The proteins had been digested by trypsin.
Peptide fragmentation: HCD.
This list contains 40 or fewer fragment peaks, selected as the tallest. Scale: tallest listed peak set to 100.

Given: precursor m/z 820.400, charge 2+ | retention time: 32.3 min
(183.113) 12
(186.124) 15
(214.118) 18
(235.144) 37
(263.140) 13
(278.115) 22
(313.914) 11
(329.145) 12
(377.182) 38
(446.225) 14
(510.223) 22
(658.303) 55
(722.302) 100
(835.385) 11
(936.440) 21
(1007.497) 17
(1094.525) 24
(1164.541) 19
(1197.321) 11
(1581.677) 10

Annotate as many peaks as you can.
510.22 = y4; 722.30 = y6 +PD; 835.39 = y7 +I; 936.44 = y8 +T; 1164.54 = y10 +DL; 263.14 = b2 +VY; 377.18 = b3 +N; 446.23 = y4-CH4SO; 658.30 = y6-CH4SO; 235.14 = a2; 186.12 = int. NV-CO; 214.12 = int. NV; 278.12 = int. YN; 329.15 = int. NVD

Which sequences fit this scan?
VYNVDLTIPDSM(ox)EK
Posterior probability: 99%

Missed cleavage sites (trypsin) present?
No site was missed.